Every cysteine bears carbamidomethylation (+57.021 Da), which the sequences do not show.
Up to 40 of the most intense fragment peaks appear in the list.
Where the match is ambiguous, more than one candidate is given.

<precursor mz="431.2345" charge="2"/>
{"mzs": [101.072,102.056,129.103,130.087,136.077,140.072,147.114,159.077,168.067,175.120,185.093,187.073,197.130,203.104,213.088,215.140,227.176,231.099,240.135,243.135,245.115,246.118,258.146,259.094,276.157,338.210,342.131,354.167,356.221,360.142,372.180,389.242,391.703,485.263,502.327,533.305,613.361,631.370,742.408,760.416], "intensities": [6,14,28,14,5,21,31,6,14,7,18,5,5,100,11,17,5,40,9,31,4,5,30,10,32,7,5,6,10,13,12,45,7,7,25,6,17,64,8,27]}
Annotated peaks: 102.056 = immonium E, 129.103 = y1-H2O, 130.087 = y1-NH3, 147.114 = y1, 203.104 = a2, 213.088 = b2-H2O, 215.140 = internal EI-CO, 227.176 = internal IL, 231.099 = b2, 243.135 = internal EI, 258.146 = y2-H2O, 259.094 = internal EE, 276.157 = y2, 338.210 = internal EIL-H2O, 342.131 = b3-H2O, 354.167 = internal EEI-H2O, 356.221 = internal EIL, 360.142 = b3, 372.180 = internal EEI, 389.242 = y3, 485.263 = internal EEIL, 502.327 = y4, 613.361 = y5-H2O, 631.370 = y5, 742.408 = y6-H2O, 760.416 = y6
Candidates:
1) TEEILEK, very high
Modifications: none; Precursor mass error: +6.2 ppm; Matched intensity: 84%; Bonds covered: 6 of 6; Measured neutral mass: 860.454 Da; Cleavage: one end was not made by the enzyme; Order not fixed by the main ion series: none

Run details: Conditions of this sample: run type: standard; material: synthetic tryptic peptide pool. Tandem mass spectra were obtained on Orbitrap Fusion ETD by means of HCD fragmentation. Source: synthetic peptides.